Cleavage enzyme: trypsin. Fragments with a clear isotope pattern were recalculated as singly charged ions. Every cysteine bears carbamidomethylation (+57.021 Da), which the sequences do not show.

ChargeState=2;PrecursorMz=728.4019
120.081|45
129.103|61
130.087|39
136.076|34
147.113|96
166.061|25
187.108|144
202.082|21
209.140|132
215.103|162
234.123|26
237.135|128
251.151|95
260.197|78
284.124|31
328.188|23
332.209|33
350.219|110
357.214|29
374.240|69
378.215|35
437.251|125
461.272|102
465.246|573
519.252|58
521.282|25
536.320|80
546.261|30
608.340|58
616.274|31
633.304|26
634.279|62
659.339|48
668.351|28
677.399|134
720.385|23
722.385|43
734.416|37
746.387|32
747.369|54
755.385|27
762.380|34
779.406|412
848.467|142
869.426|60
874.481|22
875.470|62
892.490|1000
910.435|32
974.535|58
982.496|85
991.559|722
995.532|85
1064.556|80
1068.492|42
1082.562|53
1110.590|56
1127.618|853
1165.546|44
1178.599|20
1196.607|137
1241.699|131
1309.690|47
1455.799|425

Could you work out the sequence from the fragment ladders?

The precursor sits at m/z 728.4019 with charge 2+, so the neutral mass is 1454.789 Da.

y ladder (C-terminus first), start = water + proton (19.018):
y1 147.113: +128.095 = K
y2 260.197: +113.084 = L/I
y3 374.240: +114.043 = N
y4 461.272: +87.032 = S
y5 608.340: +147.068 = F
y6 722.385: +114.045 = N
y7 779.406: +57.021 = G
y8 892.490: +113.084 = L/I
y9 991.559: +99.069 = V
y11 1241.699: +250.140 = a gap (could be H + L/I, in either order)
What remains between the final y ion and the whole peptide (MH+)? 214.10 = a gap (could be D + V, in either order)

b-ion series, N-terminus onward, starting at 1.007 (a proton):
b2 215.103: +214.096 = a gap (could be D + V, in either order)
b3 328.188: +113.085 = L/I
b4 465.246: +137.058 = H
b6 677.399: +212.153 = a gap (could be L/I + V, in either order)
b7 734.416: +57.017 = G
b8 848.467: +114.051 = N
b9 995.532: +147.065 = F
b10 1082.562: +87.030 = S
b11 1196.607: +114.045 = N
b12 1309.690: +113.083 = L/I
What remains between the final b ion and the whole peptide (MH+, less water)? 128.10 = K

Partial sequence: (214.096 Da)LHVLGNFSNLK. Read L as L or I.

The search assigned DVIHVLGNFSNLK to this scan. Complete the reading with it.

214.096 Da is DV, whose residues add up to 214.095.
Calculated mass 1454.788 Da; observed 1454.789 Da.

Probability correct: 99%
Identified fragments: 120.081 [immonium F], 129.103 [y1-H2O], 130.087 [y1-NH3], 147.113 [y1], 187.108 [a2], 202.082 [internal SN], 209.140 [internal HV-CO], 215.103 [b2], 237.135 [internal HV], 251.151 [internal IH], 260.197 [y2], 328.188 [b3], 350.219 [internal VIH], 357.214 [y3-NH3], 374.240 [y3], 437.251 [a4], 461.272 [y4], 465.246 [b4], 608.340 [y5], 677.399 [b6], 722.385 [y6], 734.416 [b7], 762.380 [y7-NH3], 779.406 [y7], 848.467 [b8], 874.481 [y8-H2O], 875.470 [y8-NH3], 892.490 [y8], 974.535 [y9-NH3], 991.559 [y9], 995.532 [b9], 1064.556 [b10-H2O], 1082.562 [b10], 1178.599 [b11-H2O], 1196.607 [b11], 1241.699 [y11], 1309.690 [b12], 1455.799 [prec]